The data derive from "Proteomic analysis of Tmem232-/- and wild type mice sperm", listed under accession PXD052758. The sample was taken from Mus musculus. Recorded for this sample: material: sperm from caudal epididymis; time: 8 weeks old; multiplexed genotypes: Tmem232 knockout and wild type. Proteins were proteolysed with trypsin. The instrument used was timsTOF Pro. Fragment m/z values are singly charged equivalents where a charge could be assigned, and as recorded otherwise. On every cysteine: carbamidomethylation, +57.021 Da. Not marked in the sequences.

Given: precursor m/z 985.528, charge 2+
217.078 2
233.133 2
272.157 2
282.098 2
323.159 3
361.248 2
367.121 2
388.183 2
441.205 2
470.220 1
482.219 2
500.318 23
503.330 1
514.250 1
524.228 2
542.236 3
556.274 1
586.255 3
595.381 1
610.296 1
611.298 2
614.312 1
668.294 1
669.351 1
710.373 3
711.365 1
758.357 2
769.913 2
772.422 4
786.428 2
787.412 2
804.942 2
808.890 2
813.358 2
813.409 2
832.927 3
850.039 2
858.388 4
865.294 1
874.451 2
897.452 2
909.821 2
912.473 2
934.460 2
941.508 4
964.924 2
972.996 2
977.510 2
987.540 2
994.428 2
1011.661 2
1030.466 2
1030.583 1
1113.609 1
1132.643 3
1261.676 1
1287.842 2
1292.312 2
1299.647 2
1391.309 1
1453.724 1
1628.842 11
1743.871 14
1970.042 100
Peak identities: y4 = 500.318 | y10 = 1030.583 | y15^2 = 786.428 | y16 = 1628.842 | y17 = 1743.871 | b6 = 611.298 | b7 = 710.373 | b18^2 = 912.473 | y11-18 = 1113.609 | b15-17 = 1453.724 | prec = 1970.042
Call: LLN[+0.9840]GPDVETGTSTAIPQKK (90%)
Molecular formula: C85H144N22O31
Explained intensity: 61%
Observed mass: 1969.041 Da
Order not fixed by the main ion series: P5-D6, E8-T9, G10-I15, P16-K18